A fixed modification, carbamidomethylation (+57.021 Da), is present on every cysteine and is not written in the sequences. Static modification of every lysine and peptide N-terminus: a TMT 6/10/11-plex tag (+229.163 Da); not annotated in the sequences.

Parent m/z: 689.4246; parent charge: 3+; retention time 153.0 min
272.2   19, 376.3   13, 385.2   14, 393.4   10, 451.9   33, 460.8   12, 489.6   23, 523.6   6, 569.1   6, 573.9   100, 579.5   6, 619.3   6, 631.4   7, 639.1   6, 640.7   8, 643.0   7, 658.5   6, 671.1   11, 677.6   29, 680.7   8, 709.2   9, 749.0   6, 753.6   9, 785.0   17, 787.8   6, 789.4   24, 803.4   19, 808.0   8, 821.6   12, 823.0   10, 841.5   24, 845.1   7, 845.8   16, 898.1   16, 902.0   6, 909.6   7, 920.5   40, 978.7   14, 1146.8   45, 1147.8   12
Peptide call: ILYTTVPAPLQAALLPR [0.99]
Error: +0.8 ppm; Observed mass: 2065.252 Da; Specificity: one end was not made by the enzyme
Annotation: y11^2+ at 573.9, y11 at 1146.8, b6 at 920.5, b14^2+ at 841.5, y9^2+ at 489.6, b5-H2O at 803.4, y2 at 272.2, b13^2+ at 785.0, b15^2+ at 898.1, y9 at 978.7, y3 at 385.2, b6^2+ at 460.8, b5 at 821.6, y11 isotope at 1147.8, b3 at 619.3

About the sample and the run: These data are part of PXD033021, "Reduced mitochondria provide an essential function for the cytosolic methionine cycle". Taxon: Paratrimastix pyriformis. The proteins were cleaved with trypsin. The instrument was Orbitrap Fusion, and the fragmentation method was CID. Fragment tolerance: 0.5 m/z.